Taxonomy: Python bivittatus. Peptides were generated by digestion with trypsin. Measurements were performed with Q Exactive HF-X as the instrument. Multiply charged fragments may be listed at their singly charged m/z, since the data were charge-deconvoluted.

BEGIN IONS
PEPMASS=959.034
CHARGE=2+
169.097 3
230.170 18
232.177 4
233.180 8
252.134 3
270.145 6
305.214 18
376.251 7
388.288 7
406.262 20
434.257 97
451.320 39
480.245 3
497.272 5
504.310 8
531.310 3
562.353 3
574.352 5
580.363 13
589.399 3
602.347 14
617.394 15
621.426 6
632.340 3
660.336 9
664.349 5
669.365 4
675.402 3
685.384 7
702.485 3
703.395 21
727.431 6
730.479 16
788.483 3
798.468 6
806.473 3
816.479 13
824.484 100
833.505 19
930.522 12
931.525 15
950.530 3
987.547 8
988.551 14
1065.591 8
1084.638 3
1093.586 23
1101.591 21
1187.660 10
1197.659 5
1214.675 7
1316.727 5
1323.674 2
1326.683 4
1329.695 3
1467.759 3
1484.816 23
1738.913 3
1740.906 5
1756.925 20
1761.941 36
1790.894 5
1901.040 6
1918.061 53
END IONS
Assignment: [+304.2071]-EPATINYPFEK[+304.2071]
Confidence: 99%
Mods: a TMTpro tag on the N-terminus and a TMTpro tag on K11
Formula: C77[13C]14H139N15[15N]4O25
Theoretical neutral mass: 1916.0541 Da
Matched intensity: 58%
Bond coverage: 10 of 10
Protein match: NADH dehydrogenase [ubiquinone] iron-sulfur protein 8, mitochondrial (NDUFS8, A0A9F2N7I9)
Protein's organism: Python bivittatus
Precursor neutral mass: 1916.053 Da
Order taken from the database: none
Assignments:
169.097 int. PA
252.134 int. PAT-H2O
270.145 int. PAT
305.214 cleaved tag
406.262 a1
434.257 b1
451.320 y1
497.272 int. PATIN
531.310 b2
562.353 y2-H2O
574.352 a3
580.363 y2
602.347 b3
660.336 int. PATINY
675.402 a4
685.384 b4-H2O
703.395 b4
727.431 y3
788.483 a5
798.468 b5-H2O
806.473 y4-H2O
816.479 b5
824.484 y4
930.522 b6
950.530 parent-NH3(2+)
987.547 y5
1065.591 a7
1093.586 b7
1101.591 y6
1214.675 y7